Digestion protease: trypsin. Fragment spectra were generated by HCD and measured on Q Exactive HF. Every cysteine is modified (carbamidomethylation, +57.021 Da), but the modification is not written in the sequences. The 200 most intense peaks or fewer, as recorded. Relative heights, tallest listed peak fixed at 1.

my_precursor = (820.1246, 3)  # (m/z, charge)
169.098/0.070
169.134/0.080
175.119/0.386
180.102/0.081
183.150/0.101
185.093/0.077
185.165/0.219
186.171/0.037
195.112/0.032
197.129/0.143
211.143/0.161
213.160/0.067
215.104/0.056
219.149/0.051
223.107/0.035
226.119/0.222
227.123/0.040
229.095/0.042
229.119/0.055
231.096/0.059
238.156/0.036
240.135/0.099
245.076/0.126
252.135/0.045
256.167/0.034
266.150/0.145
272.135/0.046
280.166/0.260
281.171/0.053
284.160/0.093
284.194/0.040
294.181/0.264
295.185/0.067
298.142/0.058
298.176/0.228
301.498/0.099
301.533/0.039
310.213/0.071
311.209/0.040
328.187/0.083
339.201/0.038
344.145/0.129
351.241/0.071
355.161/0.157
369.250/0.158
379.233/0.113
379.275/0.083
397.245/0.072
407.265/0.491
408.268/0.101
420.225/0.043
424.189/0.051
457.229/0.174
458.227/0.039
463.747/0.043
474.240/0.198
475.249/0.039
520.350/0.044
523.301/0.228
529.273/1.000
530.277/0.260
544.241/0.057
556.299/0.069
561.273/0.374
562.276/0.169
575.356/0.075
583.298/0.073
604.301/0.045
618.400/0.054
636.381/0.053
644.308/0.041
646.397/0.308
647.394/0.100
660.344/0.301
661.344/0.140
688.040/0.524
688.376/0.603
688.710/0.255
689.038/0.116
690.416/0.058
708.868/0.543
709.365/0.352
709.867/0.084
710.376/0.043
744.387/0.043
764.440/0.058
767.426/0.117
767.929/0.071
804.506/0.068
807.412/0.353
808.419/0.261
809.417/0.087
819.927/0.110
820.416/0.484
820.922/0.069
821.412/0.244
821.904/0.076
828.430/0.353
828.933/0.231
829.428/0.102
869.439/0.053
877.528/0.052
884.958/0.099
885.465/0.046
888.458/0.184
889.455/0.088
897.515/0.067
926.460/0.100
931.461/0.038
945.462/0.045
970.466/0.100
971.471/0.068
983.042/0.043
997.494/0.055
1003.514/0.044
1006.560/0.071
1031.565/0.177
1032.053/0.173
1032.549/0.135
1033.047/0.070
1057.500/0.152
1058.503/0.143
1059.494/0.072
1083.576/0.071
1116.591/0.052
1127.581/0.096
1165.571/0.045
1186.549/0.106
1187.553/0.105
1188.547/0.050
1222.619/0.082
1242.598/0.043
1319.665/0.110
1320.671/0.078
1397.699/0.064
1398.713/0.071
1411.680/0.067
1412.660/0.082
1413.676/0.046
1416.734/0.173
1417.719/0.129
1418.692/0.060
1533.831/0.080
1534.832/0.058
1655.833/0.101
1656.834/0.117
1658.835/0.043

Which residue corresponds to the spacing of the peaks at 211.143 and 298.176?
The step is 87.033; serine (S) has residue mass 87.032 and matches it.

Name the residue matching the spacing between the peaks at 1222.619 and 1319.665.
The distance between the peaks is 97.046, which fits the residue mass of proline (P), 97.053.

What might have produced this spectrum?
LPSVPPVLPAAPPGPAAGPKDPAADR (firm)

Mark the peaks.
175.12,y1
183.15,a2
211.14,b2
226.12,internal GPA
227.12,internal GPA iso1
240.14,internal PAA
252.14,internal PPG
266.15,internal APP
272.14,y2-18
280.17,b3-18
281.17,b3-18 iso1
284.16,internal PSV
294.18,internal VPP
295.19,internal VPP iso1
298.18,b3
310.21,internal PVL
355.16,internal DPAA
369.25,a4
379.23,b4-18
397.25,b4
407.27,internal PPVL
408.27,internal PPVL iso1
420.23,internal PPGPA
463.75,y9^2
529.27,y5
530.28,y5 iso1
575.36,internal PPVLPA
583.30,y12^2
644.31,y6
660.34,y14^2
690.42,b7
708.87,y15^2
709.37,y15^2 iso1
709.87,y15^2 iso2
744.39,y16^2
828.43,y18^2
828.93,y18^2 iso1
829.43,y18^2 iso2
869.44,y8
884.96,y19^2
885.47,y19^2 iso1
926.46,y9
983.04,y21^2
997.49,y10
1031.57,y22^2
1222.62,y13
1319.67,y14
1320.67,y14 iso1
1398.71,y15-18
1416.73,y15
1655.83,y18
1656.83,y18 iso1